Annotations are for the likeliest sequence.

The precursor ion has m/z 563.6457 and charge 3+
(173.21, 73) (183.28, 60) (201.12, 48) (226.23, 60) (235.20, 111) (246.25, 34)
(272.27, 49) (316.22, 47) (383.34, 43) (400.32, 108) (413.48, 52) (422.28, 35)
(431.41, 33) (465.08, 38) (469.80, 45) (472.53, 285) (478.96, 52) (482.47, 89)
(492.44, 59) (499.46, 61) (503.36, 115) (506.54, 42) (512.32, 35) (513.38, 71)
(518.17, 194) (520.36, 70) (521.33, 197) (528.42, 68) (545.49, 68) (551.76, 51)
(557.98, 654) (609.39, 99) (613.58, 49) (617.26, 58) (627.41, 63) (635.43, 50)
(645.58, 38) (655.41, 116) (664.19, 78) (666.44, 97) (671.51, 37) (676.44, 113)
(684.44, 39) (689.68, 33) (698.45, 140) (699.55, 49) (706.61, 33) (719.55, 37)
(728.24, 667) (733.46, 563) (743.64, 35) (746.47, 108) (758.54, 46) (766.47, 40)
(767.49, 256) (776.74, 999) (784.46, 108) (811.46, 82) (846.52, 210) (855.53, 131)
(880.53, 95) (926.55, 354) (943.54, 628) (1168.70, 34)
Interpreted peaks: 400.32 -> y3 +PQR | 513.38 -> y4 +L | 676.44 -> y5 +Y | 733.46 -> y6 +G | 846.52 -> y7 +I | 943.54 -> y8 +P | 472.53 -> y8++ | 1168.70 -> y10 +PK | 613.58 -> y11++ +G | 728.24 -> y14++ +GAT | 776.74 -> y15++ +P | 518.17 -> y15+++ | 235.20 -> b2 +HP | 521.33 -> b6 | 746.47 -> b8 +PK | 422.28 -> b9++ +P | 478.96 -> b10++ +I | 645.58 -> b13++ +GYL | 383.34 -> y3-NH3 | 926.55 -> y8-NH3 | 767.49 -> y15-H2O++ | 503.36 -> b6-H2O | 469.80 -> b10-H2O++ | 557.98 -> p-H2O+++
First choice: HPGATGPKPIGYLPQR
Chance of being right: 99%
Elemental formula: C77H121N23O20 | Calculated mass: 1687.9158 Da | Share of listed intensity explained: 70% | Bond coverage: 10 of 15 | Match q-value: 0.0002 | Measured neutral mass: 1687.915 Da

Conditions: Sample conditions: run type: fraction series; organism: Candidatus Nanohaloarchaeum antarcticus with Halorubrum lacusprofundi (enrichment co-culture); material: cells (whole cell protein extract); extract: SDS-PAGE gel slice, in-gel trypsin digest; fraction: gel slice below 52 kDa. Peptides were generated by digestion with trypsin. Data acquired on Orbitrap Fusion Lumos. Expect fragment mass errors of up to 0.5 m/z.